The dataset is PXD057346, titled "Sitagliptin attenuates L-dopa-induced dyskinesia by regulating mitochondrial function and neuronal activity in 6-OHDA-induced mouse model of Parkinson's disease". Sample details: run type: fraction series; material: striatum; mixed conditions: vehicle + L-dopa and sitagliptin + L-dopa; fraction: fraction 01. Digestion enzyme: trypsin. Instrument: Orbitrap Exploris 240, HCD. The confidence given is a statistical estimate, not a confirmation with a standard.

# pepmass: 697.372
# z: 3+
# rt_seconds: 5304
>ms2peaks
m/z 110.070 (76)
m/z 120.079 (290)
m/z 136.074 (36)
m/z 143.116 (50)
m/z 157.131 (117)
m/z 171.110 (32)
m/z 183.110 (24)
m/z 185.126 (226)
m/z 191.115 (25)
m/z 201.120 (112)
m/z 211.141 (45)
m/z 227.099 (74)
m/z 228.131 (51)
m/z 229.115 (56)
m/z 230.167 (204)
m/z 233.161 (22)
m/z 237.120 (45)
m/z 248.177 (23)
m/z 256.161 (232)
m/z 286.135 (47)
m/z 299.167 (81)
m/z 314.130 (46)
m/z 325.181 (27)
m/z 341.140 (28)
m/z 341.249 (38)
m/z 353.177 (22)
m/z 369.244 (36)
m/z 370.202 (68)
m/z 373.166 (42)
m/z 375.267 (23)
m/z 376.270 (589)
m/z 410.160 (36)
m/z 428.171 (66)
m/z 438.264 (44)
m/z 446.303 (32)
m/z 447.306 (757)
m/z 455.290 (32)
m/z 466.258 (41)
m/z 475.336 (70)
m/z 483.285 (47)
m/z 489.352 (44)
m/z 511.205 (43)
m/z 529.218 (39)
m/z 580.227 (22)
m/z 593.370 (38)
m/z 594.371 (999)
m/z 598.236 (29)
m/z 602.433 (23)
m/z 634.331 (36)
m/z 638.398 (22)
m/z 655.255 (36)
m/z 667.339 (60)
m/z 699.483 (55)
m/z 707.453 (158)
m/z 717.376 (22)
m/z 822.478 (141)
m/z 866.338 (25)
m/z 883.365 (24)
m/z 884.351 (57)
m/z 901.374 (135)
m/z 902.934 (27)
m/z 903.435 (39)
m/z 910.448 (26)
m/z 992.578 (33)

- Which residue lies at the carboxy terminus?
  Lysine, i.e. K.

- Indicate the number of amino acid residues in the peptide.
  18 amino acid residues.

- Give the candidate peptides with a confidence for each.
    LAALNPESNTSGLDIFAK(tmt) (very high)

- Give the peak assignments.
  * 120.079 = imm F
* 143.116 = GL-28 internal
* 157.131 = a2
* 171.110 = GL internal
* 185.126 = b2
* 201.120 = LD-28 internal
* 227.099 = PE internal
* 228.131 = LN internal
* 229.115 = LD internal
* 230.167 = cleaved tag
* 256.161 = b3
* 286.135 = GLD internal
* 299.167 = ALN internal
* 314.130 = PES internal
* 325.181 = LNP internal
* 341.140 = NPE internal
* 341.249 = a4
* 369.244 = b4
* 370.202 = AALN internal
* 373.166 = SGLD internal
* 376.270 = y1
* 428.171 = NPES internal
* 447.306 = y2
* 455.290 = a5
* 466.258 = b5-17
* 483.285 = b5
* 529.218 = PESNT internal
* 594.371 = y3
* 707.453 = y4
* 822.478 = y5
* 910.448 = b9
* 992.578 = y7